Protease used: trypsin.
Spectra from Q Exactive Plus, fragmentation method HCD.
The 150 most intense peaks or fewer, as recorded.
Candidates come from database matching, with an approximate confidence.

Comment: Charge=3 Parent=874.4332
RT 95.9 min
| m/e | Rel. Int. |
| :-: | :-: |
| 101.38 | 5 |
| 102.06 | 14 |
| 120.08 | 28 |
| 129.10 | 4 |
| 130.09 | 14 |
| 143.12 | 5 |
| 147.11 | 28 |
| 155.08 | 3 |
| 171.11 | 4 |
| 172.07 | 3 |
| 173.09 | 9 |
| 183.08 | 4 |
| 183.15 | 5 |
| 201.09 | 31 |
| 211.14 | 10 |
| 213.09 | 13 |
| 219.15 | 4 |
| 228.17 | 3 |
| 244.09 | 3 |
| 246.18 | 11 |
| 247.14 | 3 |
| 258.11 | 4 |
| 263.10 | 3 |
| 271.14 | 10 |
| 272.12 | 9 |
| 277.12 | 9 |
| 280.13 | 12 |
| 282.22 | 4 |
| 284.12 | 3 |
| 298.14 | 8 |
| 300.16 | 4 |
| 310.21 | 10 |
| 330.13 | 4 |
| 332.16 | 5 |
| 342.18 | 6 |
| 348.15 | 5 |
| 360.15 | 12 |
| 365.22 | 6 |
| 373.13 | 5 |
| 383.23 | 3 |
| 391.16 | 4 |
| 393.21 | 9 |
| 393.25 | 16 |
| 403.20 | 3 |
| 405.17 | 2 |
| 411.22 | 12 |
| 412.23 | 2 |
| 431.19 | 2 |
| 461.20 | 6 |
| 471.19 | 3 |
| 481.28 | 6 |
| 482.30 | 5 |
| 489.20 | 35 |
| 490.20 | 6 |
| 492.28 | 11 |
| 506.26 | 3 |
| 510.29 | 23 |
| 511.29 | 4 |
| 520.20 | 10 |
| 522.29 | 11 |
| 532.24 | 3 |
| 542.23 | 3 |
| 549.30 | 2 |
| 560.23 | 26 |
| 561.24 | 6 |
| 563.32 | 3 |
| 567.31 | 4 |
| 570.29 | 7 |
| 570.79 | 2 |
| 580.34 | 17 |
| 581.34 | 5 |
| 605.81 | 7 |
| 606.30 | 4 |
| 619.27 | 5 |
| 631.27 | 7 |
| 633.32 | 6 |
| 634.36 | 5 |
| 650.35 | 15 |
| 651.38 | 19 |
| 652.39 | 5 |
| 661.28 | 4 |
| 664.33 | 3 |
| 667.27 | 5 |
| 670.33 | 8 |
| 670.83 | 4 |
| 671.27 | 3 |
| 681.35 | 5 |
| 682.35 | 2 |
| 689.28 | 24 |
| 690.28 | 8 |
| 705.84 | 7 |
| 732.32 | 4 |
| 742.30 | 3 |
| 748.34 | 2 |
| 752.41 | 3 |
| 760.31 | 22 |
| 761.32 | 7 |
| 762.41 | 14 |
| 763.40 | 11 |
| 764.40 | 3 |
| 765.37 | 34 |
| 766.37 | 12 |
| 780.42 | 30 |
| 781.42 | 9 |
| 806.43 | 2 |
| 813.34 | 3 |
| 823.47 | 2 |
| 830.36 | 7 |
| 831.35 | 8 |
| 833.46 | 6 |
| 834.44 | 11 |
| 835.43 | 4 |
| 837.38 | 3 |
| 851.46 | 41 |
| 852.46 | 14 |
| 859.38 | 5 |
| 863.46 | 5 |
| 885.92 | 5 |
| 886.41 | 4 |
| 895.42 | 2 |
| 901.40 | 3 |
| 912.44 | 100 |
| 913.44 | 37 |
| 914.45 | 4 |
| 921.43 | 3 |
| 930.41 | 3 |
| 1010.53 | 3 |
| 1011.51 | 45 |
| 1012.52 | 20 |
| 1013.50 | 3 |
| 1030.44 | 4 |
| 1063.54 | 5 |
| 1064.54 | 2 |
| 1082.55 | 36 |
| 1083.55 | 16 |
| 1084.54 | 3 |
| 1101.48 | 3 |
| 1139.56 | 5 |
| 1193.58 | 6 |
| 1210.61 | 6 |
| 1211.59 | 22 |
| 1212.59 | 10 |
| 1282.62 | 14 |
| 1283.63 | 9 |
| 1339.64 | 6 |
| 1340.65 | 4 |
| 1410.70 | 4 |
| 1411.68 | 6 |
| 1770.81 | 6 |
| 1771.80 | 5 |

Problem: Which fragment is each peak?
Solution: 147.11 -> y1 +K; 246.18 -> y2 +V; 393.25 -> y3 +F; 522.29 -> y4 +E; 650.35 -> y5 +Q; 765.37 -> y6 +D; 912.44 -> y7 +F; 1011.51 -> y8 +V; 506.26 -> y8^2; 1082.55 -> y9 +A; 1211.59 -> y10 +E; 606.30 -> y10^2; 1282.62 -> y11 +A; 1411.68 -> y12 +E; 837.38 -> y14^2 +DF; 1770.81 -> y15 +P; 885.92 -> y15^2; 921.43 -> y16^2 +A; 201.09 -> b2 +EA; 298.14 -> b3 +P; 411.22 -> b4 +L; 510.29 -> b5 +V; 567.31 -> b6 +G; 681.35 -> b7 +N; 780.42 -> b8 +V; 851.46 -> b9 +A; 1063.54 -> b11 +PD; 1210.61 -> b12 +F; 1339.64 -> b13 +E; 1410.70 -> b14 +A; 129.10 -> y1-H2O; 130.09 -> y1-NH3; 228.17 -> y2-H2O; 633.32 -> y5-NH3; 895.42 -> y7-NH3; 183.08 -> b2-H2O; 280.13 -> b3-H2O; 393.21 -> b4-H2O; 492.28 -> b5-H2O; 549.30 -> b6-H2O; 664.33 -> b7-NH3; 762.41 -> b8-H2O; 833.46 -> b9-H2O; 834.44 -> b9-NH3; 1193.58 -> b12-NH3; 102.06 -> a1; 173.09 -> a2; 383.23 -> a4; 482.30 -> a5; 823.47 -> a9; 143.12 -> internal VA-CO; 171.11 -> internal VA; 172.07 -> internal GN; 183.15 -> internal PL-CO; 211.14 -> internal PL; 213.09 -> internal PD; 219.15 -> internal VF-CO; 244.09 -> internal DQ; 247.14 -> internal VF; 258.11 -> internal QE; 263.10 -> internal DF; 271.14 -> internal VGN; 272.12 -> internal AEA; 277.12 -> internal FE; 284.12 -> internal APD; 300.16 -> internal EAV; 310.21 -> internal PLV; 330.13 -> internal EAE; 342.18 -> internal GNVA; 348.15 -> internal FEA; 360.15 -> internal PDF; 373.13 -> internal DQE; 391.16 -> internal FDQ; 405.17 -> internal QEF; 431.19 -> internal APDF; 481.28 -> internal PLVGN; 489.20 -> internal PDFE; 520.20 -> internal FDQE; 560.23 -> internal PDFEA; 580.34 -> internal PLVGNV; 689.28 -> internal PDFEAE; 120.08 -> immonium F; 412.23 -> b4+i; 490.20 -> internal PDFE+i; 511.29 -> b5+i; 561.24 -> internal PDFEA+i; 682.35 -> b7+i; 690.28 -> internal PDFEAE+i; 766.37 -> y6+i; 781.42 -> b8+i; 835.43 -> b9-NH3+i; 852.46 -> b9+i; 886.41 -> y15^2+i; 913.44 -> y7+i; 914.45 -> y7+2i; 1012.52 -> y8+i; 1064.54 -> b11+i; 1083.55 -> y9+i; 1212.59 -> y10+i; 1283.63 -> y11+i; 1340.65 -> b13+i; 1771.80 -> y15+i

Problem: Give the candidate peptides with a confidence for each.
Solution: EAPLVGNVAPDFEAEAVFDQEFVK, 0.99

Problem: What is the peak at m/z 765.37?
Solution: The peak at m/z 765.37 is assigned to y6, which represents the last 6 residues (DQEFVK), charge 1+.

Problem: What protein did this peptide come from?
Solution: thioredoxin-dependent peroxiredoxin (Mp_1g11790, A0AAF6AP48), residues 80 to 103; the same sequence is also encoded elsewhere (other genes: 1).

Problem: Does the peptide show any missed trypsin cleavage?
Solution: The peptide contains none.

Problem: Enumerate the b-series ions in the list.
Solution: b2, b3, b4, b5, b6, b7, b8, b9, b11, b12, b13 and b14.